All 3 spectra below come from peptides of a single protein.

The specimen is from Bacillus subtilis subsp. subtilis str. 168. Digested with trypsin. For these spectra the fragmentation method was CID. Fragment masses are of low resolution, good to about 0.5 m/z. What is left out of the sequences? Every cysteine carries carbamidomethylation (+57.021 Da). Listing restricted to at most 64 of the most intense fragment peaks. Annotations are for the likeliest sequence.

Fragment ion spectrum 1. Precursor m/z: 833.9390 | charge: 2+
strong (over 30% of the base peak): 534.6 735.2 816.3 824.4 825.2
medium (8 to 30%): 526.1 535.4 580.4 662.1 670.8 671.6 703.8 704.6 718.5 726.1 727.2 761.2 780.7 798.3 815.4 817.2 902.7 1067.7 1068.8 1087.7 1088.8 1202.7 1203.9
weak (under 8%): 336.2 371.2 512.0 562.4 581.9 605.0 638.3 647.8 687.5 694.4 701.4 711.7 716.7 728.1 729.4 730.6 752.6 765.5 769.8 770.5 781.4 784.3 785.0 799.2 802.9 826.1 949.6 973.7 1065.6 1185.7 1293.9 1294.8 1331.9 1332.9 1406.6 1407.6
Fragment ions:
m/z 336.2: b3
m/z 580.4: b5
m/z 694.4: b6
m/z 718.5: y6
m/z 726.1: y13-H2O 2+
m/z 735.2: y13 2+
m/z 761.2: b14 2+
m/z 765.5: b7
m/z 902.7: y8
m/z 949.6: b9
m/z 973.7: y9
m/z 1087.7: y10
m/z 1088.8: y10 13C
m/z 1185.7: y11-NH3
m/z 1202.7: y11
m/z 1203.9: y11 13C
m/z 1293.9: b12
m/z 1294.8: b12 13C
m/z 1331.9: y12
m/z 1332.9: y12 13C
Assignment: VVHEDNAAIRGMINK (0.99)

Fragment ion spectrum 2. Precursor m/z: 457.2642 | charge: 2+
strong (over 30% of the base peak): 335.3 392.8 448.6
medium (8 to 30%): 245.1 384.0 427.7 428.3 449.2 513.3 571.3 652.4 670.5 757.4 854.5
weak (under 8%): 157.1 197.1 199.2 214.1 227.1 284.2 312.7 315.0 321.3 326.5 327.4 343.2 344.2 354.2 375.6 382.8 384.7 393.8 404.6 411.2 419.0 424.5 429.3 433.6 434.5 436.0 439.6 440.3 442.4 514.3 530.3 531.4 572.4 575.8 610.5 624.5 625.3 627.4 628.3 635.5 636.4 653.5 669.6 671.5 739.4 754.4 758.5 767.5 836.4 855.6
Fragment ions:
m/z 245.1: y2
m/z 335.3: b6 2+
m/z 343.2: b3
m/z 384.0: b7 2+ or y3-NH3
m/z 428.3: a4
m/z 448.6: parent-H2O 2+
m/z 449.2: parent-NH3 2+
m/z 513.3: b5
m/z 514.3: b5 13C
m/z 571.3: y5
m/z 572.4: y5 13C
m/z 652.4: b6-NH3 or y6-H2O
m/z 669.6: b6
m/z 670.5: y6
m/z 671.5: y6 13C
m/z 739.4: y7-H2O
m/z 757.4: y7
m/z 758.5: y7 13C
Assignment: RSVIGRPE (0.99)

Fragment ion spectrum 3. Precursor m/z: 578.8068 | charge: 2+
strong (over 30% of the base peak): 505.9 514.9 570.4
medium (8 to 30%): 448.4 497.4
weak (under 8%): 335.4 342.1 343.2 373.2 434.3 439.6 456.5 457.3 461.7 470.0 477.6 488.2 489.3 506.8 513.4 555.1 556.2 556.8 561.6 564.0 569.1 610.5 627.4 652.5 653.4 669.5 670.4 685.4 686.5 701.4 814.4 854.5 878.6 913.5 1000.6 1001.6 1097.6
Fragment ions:
m/z 335.4: b6 2+
m/z 448.4: b8 2+ or y8-H2O 2+
m/z 456.5: b4
m/z 457.3: y8 2+
m/z 488.2: y4
m/z 489.3: y4 13C
m/z 505.9: b9 2+
m/z 627.4: y5-NH3
m/z 652.5: b6-NH3
m/z 653.4: b6-NH3 13C
m/z 669.5: b6
m/z 913.5: y8
m/z 1000.6: y9
m/z 1001.6: y9 13C
Assignment: RSVIGRPEDQ (0.99)

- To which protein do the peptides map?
  Large ribosomal subunit protein uL30 (rpmD, P19947).

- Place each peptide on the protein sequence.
  RSVIGRPE (10-17), RSVIGRPEDQ (10-19), VVHEDNAAIRGMINK (35-49).

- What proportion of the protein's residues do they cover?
  They account for 25 of the protein's 59 residues (42%).